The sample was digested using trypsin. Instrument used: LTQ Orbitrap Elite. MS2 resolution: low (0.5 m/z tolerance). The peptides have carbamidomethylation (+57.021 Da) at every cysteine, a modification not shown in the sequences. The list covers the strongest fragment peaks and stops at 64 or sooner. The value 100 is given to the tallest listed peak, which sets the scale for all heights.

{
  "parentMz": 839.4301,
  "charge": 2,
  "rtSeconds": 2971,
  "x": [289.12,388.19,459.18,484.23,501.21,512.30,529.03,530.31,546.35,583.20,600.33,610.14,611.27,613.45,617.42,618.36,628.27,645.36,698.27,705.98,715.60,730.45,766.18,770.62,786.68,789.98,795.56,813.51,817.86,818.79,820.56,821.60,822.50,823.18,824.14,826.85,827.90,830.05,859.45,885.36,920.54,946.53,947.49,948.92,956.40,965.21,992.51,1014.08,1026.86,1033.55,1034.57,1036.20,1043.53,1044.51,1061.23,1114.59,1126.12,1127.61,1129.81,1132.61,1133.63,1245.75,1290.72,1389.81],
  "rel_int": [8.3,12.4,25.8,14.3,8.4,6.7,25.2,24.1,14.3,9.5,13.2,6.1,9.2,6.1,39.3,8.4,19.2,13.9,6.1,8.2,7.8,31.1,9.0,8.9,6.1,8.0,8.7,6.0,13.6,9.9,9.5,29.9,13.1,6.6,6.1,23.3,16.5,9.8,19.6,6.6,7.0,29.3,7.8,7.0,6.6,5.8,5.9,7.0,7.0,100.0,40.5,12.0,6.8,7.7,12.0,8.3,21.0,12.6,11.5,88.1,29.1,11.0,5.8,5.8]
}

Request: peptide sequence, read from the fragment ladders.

The 2+ precursor at m/z 839.4301 corresponds to a neutral mass of 1676.846 Da.

y series | from C-terminus | start H2O + H+ (19.018):
y2 289.12: +270.10 = a gap, perhaps N + R
y3 388.19: +99.07 = V
y4 459.18: +70.99 = A
y5 530.31: +71.13 = A
y6 617.42: +87.11 = S
y7 730.45: +113.03 = L/I
y8 859.45: +129.00 = E
y9 946.53: +87.08 = S
y10 1033.55: +87.02 = S
y11 1132.61: +99.06 = V
y12 1245.75: +113.14 = L/I
From the final y ion to the whole peptide (MH+): 432.10 = a gap (residues unknown)

b fragments, read from the N-terminus, starting with one proton (1.007):
b? 546.35: +545.34 = a gap (residues unknown)
b? 645.36: +99.01 = V
b? 1290.72: +645.36 = a gap (residues unknown)
b? 1389.81: +99.09 = V
From the final b ion to the whole peptide (MH+ minus water): 270.03 = a gap, perhaps N + R

Result: {432.10}LVSSELSAAV{270.10}, incomplete where a mass is shown. Each L may be isoleucine.

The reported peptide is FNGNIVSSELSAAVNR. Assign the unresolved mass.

432.10: FNGN, 432.176 by calculation
270.10: NR, 270.144 by calculation
Calculated mass 1676.848 Da; observed 1676.846 Da.

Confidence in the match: secure
Fragment ions:
289.12	y2
388.19	y3
459.18	y4
530.31	y5
617.42	y6
730.45	y7
859.45	y8
946.53	y9
1033.55	y10
1132.61	y11
1245.75	y12
766.18	y15²⁺
546.35	b5
645.36	b6
1290.72	b13
1389.81	b14
512.30	y5-H2O
600.33	y6-NH3
1114.59	y11-H2O
628.27	b6-NH3
1043.53	b10-H2O
1044.51	b10-NH3
920.54	a9
618.36	y6+i
947.49	y9+i
1034.57	y10+i
1133.63	y11+i